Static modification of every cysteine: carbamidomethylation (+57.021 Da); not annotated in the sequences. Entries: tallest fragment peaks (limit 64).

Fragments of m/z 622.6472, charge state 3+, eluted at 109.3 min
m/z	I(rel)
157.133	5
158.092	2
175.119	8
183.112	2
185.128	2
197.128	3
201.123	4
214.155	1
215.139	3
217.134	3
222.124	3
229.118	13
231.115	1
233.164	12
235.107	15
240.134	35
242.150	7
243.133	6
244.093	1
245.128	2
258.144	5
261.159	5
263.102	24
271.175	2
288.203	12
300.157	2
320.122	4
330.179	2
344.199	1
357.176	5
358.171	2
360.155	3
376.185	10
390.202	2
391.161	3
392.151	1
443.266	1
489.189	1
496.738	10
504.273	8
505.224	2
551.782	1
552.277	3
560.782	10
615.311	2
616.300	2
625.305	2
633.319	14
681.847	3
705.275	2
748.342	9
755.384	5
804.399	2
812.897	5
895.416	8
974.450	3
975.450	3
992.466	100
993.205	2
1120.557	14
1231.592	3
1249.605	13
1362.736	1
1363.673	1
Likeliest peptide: GAIDFIEKPFDESELR
Certainty: 0.99
Molecular formula: C84H128N20O28 | Error: -0.5 ppm | Backbone bonds with an ion: 12 of 15 | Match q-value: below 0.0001 | Organism: Cupriavidus metallidurans | Precursor neutral mass: 1864.920 Da | Order not shown by the fragments: G1-I3, S13-E14
Identified fragments: 175.119 is y1 +R, 288.203 is y2 +L, 504.273 is y4 +SE, 633.319 is y5 +E, 748.342 is y6 +D, 895.416 is y7 +F, 992.466 is y8 +P, 496.738 is y8²⁺, 1120.557 is y9 +K, 560.782 is y9²⁺, 1249.605 is y10 +E, 625.305 is y10²⁺, 681.847 is y11²⁺ +I, 755.384 is y12²⁺ +F, 812.897 is y13²⁺ +D, 242.150 is b3 +GAI, 357.176 is b4 +D, 158.092 is y1-NH3, 271.175 is y2-NH3, 615.311 is y5-H2O, 616.300 is y5-NH3, 974.450 is y8-H2O, 975.450 is y8-NH3, 551.782 is y9-H2O²⁺, 552.277 is y9-NH3²⁺, 1231.592 is y10-H2O, 214.155 is a3, 157.133 is int AI-CO, 185.128 is int AI, 201.123 is int ID-CO, 215.139 is int IE-CO, 217.134 is int PF-CO, 229.118 is int ID, 233.164 is int FI-CO, 235.107 is int DF-CO, 240.134 is int EK-H2O, 243.133 is int IE, 245.128 is int PF, 258.144 is int EK, 261.159 is int FI, 263.102 is int DF, 300.157 is int AID, 360.155 is int PFD, 376.185 is int IDF, 390.202 is int FIE, 705.275 is int PFDESE

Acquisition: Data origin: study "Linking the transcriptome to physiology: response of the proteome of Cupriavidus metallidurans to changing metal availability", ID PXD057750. Taxon: Cupriavidus metallidurans CH34. Experimental condition: medium: Tris-buffered mineral salt medium with sodium gluconate. Protein cleavage by trypsin. Fragment spectra were generated by HCD and measured on Orbitrap Exploris 480.